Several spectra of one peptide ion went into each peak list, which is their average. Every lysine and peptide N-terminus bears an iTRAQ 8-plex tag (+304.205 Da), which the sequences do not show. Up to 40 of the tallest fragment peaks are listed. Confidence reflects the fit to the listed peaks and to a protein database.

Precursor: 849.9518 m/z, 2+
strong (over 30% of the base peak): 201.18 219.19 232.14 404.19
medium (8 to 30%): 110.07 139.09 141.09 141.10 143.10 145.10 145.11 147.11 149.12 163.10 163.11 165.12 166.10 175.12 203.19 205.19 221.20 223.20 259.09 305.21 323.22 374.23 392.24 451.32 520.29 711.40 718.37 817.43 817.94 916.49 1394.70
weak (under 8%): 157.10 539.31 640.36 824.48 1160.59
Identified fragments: 175.12 y1 +R, 232.14 y2 +G, 404.19 y4 +GN(+0.98), 1160.59 y12, 392.24 b1 +S, 539.31 b2 +F, 640.36 b3 +T, 711.40 b4 +A, 824.48 b5 +L, 305.21 whole tag
Top hit: SFTALTVVGDGN(+0.98)GR
Probability: 99%
Calculated mass: 1697.8891 Da
Share of listed intensity explained: 35%
Backbone bonds with an ion: 8 of 13
Source protein: Small ribosomal subunit protein uS5 (rpsE, P0A7W1)
Position in protein: 32-45
Protein's organism: Escherichia coli

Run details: The specimen is from Escherichia coli. Precursor fragmentation: HCD.